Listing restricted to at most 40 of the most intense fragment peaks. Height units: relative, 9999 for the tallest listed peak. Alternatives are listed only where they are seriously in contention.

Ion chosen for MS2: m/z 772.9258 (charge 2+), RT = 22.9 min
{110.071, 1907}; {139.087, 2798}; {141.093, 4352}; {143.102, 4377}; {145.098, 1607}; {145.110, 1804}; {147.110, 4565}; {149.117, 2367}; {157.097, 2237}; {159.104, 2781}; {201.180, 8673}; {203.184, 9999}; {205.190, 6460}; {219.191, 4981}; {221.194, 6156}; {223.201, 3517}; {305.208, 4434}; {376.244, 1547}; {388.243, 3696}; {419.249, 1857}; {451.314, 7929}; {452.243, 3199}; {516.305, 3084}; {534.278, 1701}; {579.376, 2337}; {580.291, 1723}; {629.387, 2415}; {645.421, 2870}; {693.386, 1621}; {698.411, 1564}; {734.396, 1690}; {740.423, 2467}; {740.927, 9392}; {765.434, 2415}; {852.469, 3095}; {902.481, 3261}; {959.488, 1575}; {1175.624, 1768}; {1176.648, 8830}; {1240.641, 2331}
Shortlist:
1) [iTRAQ8plex]-M[Oxidation]QLSGEGAK[iTRAQ8plex] (fairly high)
Modifications: an iTRAQ 8-plex tag on the N-terminus, oxidation on M1 and an iTRAQ 8-plex tag on K9
Elemental formula: C51[13C]14H113N17[15N]2O21S
Error: -7.7 ppm
Share of listed intensity explained: 30%
Neutral mass: 1543.837 Da
Order not fixed by the main ion series: Q2-L3, G5-E6, G7-A8
Peak identities: 305.21 = tag ion, 451.31 = y(1), 452.24 = b(1), 516.31 = b(2)-CH4SO, 579.38 = y(3), 629.39 = b(3)-CH4SO, 693.39 = b(3), 740.93 = parent-CH4SO 2+, 765.43 = y(5), 852.47 = y(6), 902.48 = b(6)-CH4SO

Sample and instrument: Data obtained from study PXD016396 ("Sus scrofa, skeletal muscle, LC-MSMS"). Species: Sus scrofa domesticus. Experimental condition: run type: fraction series; strain: Duroc x Landrace x Large White crossbred; material: longissimus dorsi skeletal muscle; multiplexed diets: control (1.31% lysine), lysine deficiency (0.83% lysine), lysine rescue, pooled reference; fraction: 8. Proteins were subjected to digestion with trypsin. Spectra from Orbitrap Fusion, fragmentation method HCD.